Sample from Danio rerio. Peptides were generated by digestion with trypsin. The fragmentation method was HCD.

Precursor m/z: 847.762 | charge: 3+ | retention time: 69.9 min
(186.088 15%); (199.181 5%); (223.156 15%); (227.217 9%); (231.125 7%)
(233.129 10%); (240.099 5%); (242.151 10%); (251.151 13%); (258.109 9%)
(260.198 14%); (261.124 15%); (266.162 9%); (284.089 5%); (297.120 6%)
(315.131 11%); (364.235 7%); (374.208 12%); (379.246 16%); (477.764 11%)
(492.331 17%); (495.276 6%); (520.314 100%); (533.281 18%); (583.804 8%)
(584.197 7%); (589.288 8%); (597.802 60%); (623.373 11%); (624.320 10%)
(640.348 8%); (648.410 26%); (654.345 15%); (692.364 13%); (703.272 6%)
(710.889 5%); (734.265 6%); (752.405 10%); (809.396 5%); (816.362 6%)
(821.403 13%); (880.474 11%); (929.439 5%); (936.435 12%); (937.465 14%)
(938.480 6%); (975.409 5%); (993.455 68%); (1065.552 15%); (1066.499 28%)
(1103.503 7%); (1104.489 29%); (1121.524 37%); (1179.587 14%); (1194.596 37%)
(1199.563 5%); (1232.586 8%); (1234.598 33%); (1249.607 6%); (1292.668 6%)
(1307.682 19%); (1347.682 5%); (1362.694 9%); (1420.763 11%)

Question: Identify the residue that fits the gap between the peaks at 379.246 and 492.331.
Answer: Gap of 113.085 observed, consistent with residue mass 113.084 for leucine or isoleucine (L/I).

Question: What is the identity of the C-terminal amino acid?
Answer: It is lysine (K).

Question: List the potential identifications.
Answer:
#1 KHIIMEQGQEILQGDEGDPYLK [confident, 99%]

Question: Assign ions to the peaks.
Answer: 520.31 y4; 993.46 y9; 597.80 b10(2+); 1194.60 b10; 1121.52 y10; 1234.60 y11; 1104.49 y10-17; 1307.68 b11; 533.28 b9(2+); 492.33 b4; 379.25 b3; 186.09 int QG; 223.16 int HI-28; 1065.55 b9; 261.12 int PY; 654.35 b11(2+); 260.20 y2; 821.40 y7; 251.15 int HI; 692.36 y6; 374.21 int PYL; 936.44 y8; 880.47 b7; 315.13 int EQG; 1420.76 b12; 623.37 b5; 242.15 int LQ; 233.13 int PY-28; 266.16 b2; 258.11 int EQ; 589.29 b10-17(2+); 364.24 int HII; 1103.50 y10-18; 495.28 int HIIM; 297.12 int EQG-18; 710.89 b12(2+); 1347.68 y12; 240.10 int EQ-18

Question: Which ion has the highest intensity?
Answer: m/z 520.314: y4, the last 4 residues (PYLK), charge 1+.

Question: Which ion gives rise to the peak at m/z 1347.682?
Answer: Assignment for m/z 1347.682: y12, i.e. the last 12 residues (ILQGDEGDPYLK), charge 1+.

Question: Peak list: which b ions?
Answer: b2, b3, b4, b5, b7, b9, b10, b11 and b12.